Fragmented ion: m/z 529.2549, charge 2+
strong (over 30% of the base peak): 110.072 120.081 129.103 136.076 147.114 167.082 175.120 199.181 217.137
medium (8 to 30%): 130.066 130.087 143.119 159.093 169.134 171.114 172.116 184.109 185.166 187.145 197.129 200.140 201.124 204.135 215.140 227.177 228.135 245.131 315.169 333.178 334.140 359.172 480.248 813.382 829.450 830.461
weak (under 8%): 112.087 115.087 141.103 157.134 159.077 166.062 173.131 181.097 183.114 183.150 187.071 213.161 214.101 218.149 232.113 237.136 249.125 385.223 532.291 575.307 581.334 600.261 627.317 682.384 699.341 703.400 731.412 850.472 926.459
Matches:
- MLGEFFEGK - 99%
PTMs: none | Molecular formula: C49H72N10O14S | Mass error: +0.2 ppm | Matched intensity: 40% | Cleavages seen: 7 of 8 | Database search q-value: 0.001 | Observed mass: 1056.495 Da | Order taken from the database: G3-E4
Fragment ions:
mz,ion
120.081,imm F
129.103,y1-H2O
130.087,y1-NH3
147.114,y1
204.135,y2
217.137,a2
232.113,y4-NH3++
245.131,b2
315.169,y3-H2O
333.178,y3
334.140,int(GEF)
480.248,y4
627.317,y5
813.382,y7
926.459,y8

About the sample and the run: The peptides come from proteins digested with trypsin. Fragmentation mode: HCD.